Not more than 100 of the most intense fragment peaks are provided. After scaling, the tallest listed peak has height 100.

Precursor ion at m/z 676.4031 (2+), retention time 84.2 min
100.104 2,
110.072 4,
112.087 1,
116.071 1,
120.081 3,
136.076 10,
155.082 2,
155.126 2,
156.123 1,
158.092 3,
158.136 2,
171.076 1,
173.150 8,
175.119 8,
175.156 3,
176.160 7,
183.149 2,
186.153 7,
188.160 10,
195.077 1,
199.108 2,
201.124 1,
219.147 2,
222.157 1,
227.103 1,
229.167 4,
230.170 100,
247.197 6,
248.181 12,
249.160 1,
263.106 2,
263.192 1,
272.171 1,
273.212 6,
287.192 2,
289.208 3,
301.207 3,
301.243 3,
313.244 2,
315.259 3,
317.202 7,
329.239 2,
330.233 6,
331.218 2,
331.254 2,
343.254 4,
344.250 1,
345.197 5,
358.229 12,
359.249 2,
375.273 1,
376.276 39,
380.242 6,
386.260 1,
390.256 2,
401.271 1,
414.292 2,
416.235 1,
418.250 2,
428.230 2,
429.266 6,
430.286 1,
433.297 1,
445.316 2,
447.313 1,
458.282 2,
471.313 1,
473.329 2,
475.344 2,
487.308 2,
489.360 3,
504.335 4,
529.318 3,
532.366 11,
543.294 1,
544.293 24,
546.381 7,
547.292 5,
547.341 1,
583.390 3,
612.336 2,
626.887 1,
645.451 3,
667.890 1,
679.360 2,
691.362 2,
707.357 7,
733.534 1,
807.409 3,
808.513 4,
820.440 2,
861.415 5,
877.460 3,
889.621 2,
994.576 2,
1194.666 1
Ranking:
1. [+229.1629]-QADYIGVK[+229.1629]	99%
Modified residues: a TMT 6/10/11-plex tag on the N-terminus and a TMT 6/10/11-plex tag on K8
Matched intensity: 52%
Bond coverage: 7 of 7
Observed mass: 1350.792 Da
Peptide ends: one end was not made by the enzyme
Labelled peaks:
- 136.076: Imm-Y
- 230.170: intact tag
- 330.233: a_1
- 358.229: b_1
- 359.249: y_1-NH3
- 376.276: y_1
- 401.271: a_2
- 429.266: b_2
- 475.344: y_2
- 532.366: y_3
- 544.293: b_3
- 645.451: y_4
- 667.890: prec-NH3++
- 679.360: a_4
- 707.357: b_4
- 808.513: y_5
- 820.440: b_5
- 877.460: b_6
- 994.576: y_7

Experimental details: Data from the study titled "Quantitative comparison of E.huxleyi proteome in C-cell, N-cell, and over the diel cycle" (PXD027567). The sample originates from Emiliania huxleyi. The peptides result from digestion with trypsin. The measurements used Q Exactive HF as the mass spectrometer and HCD for fragmentation.